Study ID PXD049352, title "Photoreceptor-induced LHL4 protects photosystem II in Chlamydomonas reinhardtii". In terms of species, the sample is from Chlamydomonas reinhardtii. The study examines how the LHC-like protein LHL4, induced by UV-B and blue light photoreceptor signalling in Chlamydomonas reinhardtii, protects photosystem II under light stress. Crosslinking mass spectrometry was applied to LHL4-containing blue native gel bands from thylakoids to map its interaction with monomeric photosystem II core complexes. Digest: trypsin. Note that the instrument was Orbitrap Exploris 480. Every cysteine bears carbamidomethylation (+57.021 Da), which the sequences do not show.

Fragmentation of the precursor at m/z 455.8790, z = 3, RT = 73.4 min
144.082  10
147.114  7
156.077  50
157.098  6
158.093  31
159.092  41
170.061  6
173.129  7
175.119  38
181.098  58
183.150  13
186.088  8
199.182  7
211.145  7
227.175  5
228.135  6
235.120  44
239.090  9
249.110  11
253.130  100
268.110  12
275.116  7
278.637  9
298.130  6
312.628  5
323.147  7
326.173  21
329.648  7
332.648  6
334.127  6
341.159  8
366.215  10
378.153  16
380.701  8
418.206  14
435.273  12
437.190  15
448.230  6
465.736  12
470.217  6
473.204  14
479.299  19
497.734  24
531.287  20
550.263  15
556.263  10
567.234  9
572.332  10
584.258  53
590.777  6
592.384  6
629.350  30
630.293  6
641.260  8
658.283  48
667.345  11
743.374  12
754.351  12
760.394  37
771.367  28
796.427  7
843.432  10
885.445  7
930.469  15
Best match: NAWSM[Oxidation]MGHFLR, confident
Modifications: oxidation on M5; Elemental formula: C60H88N18O15S2; Precursor error: +2.5 ppm; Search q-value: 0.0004; Residues the ladder does not order: N1-A2, S4-M5, F9-L10
Peak identities: 159.092: imm(W), 175.119: y1, 760.394: y6, 158.093: a2, 629.350: y5, 497.734: y8 2+, 930.469: y8-CH4SO, 465.736: y8-CH4SO 2+, 435.273: y3, 743.374: y6-NH3, 572.332: y4, 843.432: y7-CH4SO, 380.701: y6 2+, 186.088: b2, 590.777: y9 2+